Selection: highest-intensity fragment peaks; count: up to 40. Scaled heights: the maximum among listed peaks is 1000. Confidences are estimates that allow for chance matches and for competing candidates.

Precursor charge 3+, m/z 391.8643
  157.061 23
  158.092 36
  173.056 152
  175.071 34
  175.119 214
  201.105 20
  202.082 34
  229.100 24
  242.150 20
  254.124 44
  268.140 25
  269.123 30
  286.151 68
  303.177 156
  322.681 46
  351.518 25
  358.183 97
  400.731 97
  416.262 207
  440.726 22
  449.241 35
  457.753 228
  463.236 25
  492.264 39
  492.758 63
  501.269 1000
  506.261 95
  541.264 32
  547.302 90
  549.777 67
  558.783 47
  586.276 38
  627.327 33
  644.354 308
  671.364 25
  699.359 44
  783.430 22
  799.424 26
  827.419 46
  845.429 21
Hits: {"GDSNRPMLQR": "confident"}
Mods: none; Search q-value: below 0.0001; Protein match: Threonine--tRNA ligase (thrS, Q5LTX8)
What each peak is: {"y1": 175.119, "y2": 303.177, "y3": 416.262, "y4": 547.302, "y5": 644.354, "y5++": 322.681, "y6++": 400.731, "y7++": 457.753, "y8++": 501.269, "y9++": 558.783, "b2": 173.056, "y1-NH3": 158.092, "y2-NH3": 286.151, "y5-NH3": 627.327, "y6-NH3": 783.430, "y7-NH3++": 449.241, "y8-H2O++": 492.264, "y8-NH3++": 492.758, "y9-H2O++": 549.777, "internal PM-CO": 201.105, "internal SN": 202.082, "internal PM": 229.100, "internal LQ": 242.150, "internal SNR": 358.183}

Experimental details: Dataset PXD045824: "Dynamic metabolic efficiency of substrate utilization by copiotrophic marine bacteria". The study covers Alteromonas macleodii and Ruegeria pomeroyi DSS-3. The digest was prepared with trypsin. The experiment used Orbitrap Fusion as its mass spectrometer.